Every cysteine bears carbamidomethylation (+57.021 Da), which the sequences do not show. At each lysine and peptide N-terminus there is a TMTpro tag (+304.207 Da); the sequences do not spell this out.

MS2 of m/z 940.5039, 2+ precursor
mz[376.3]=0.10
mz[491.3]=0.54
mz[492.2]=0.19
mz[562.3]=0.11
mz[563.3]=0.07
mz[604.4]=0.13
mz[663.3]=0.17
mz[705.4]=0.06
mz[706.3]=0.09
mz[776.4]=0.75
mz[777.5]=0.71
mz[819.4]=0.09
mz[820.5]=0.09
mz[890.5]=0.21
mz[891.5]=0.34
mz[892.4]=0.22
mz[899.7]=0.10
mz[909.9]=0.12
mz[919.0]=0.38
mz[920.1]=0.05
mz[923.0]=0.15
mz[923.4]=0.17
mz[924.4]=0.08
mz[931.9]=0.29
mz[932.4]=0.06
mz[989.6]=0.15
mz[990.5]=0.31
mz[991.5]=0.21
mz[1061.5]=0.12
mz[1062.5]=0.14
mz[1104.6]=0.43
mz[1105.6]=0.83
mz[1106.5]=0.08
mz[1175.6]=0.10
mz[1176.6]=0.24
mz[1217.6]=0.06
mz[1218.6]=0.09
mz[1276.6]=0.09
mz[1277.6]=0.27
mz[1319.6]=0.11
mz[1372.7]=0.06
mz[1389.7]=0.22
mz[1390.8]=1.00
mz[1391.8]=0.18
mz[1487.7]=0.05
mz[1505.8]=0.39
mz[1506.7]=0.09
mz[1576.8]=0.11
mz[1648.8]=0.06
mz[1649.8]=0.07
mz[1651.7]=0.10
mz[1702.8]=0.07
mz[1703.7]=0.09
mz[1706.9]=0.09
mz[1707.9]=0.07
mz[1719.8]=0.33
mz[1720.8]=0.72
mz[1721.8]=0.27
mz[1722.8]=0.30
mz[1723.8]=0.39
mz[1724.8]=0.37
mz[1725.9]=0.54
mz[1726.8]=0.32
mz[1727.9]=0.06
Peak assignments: 562.3 y_6 | 663.3 y_7 | 776.4 y_8 | 891.5 y_9 | 990.5 y_10 | 1061.5 y_11 | 1175.6 y_12 | 1276.6 y_13 | 1389.7 y_14 | 376.3 b_1 | 491.3 b_2 | 604.4 b_3 | 705.4 b_4 | 819.4 b_5 | 890.5 b_6 | 989.6 b_7 | 1104.6 b_8 | 1217.6 b_9 | 1372.7 y_14-NH3 | 1487.7 y_15-NH3 | 492.2 b_2 M+1 | 892.4 y_9 M+1 | 991.5 y_10 M+1
Assignment: ADLTNAVDLTGGTATR, very high
Modifications: only the fixed ones; Monoisotopic mass: 1878.9972 Da; Precursor mass error: -2.1 ppm; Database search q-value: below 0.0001; Source protein: Siderophore biosynthesis non-ribosomal peptide synthetase modules (KY5_3423, A0A291Q9R1); Position in protein: 107-122; Residues whose order the peaks leave open: G11-R16

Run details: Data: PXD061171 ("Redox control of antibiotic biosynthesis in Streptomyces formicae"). Material from Streptomyces formicae was analysed. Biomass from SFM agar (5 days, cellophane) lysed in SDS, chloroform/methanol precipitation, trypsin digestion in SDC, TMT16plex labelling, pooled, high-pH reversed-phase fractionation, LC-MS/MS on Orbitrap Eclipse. Sample conditions: material: whole-cell biomass; medium: SFM agar; time: 5 days growth. Protease for the digest: trypsin. Fragmentation was carried out by CID, with Orbitrap Eclipse as the instrument. Fragment masses are of low resolution, good to about 0.5 m/z.